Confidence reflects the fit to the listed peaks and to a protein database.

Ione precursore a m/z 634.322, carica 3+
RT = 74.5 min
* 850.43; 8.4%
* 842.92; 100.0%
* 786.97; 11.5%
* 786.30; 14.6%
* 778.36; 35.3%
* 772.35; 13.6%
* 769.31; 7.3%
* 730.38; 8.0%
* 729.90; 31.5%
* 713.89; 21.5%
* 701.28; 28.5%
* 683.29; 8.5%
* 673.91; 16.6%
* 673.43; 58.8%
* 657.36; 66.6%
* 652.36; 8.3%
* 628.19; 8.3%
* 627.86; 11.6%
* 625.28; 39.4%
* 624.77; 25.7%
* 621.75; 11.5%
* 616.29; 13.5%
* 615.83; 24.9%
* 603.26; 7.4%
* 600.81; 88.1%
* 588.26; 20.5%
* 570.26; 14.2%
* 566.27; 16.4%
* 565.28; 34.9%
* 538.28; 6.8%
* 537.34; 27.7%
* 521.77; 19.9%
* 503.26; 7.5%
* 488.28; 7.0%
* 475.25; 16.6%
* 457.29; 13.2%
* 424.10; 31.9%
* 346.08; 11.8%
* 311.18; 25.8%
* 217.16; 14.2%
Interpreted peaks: 565.28 [y10++] | 600.81 [y11++] | 657.36 [y12++] | 713.89 [y13++] | 778.36 [y14++] | 842.92 [y15++] | 217.16 [b2+] | 346.08 [b3+] | 475.25 [b4+] | 588.26 [b5+] | 701.28 [b6+] | 772.35 [b7+] | 769.31 [y14-H2O++] | 570.26 [b5-H2O+] | 683.29 [b6-H2O+] | 457.29 [y8++ or b4-H2O+]
Suggested sequence: SEEELLASEATERPLAR
Confidence: 99%
PTMs: none | Theoretical neutral mass: 1899.9538 Da | Share of listed intensity explained: 53% | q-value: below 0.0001 | Source protein: aspartate--tRNA ligase (AB1Y20_022768, A0AB34JH65) | Protein's organism: Prymnesium parvum | Precursor neutral mass: 1899.944 Da | Residues the ladder does not order: S1-E2, S8-R17

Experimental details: Species sampled: Prymnesium parvum. The sample: strain: 12B1; material: lyophilized cell pellet; extract: tryptic peptides (urea/SDS lysate). Digest: trypsin. MS2 spectra: CID, acquired on Orbitrap Fusion. MS2 resolution: low (0.5 m/z tolerance).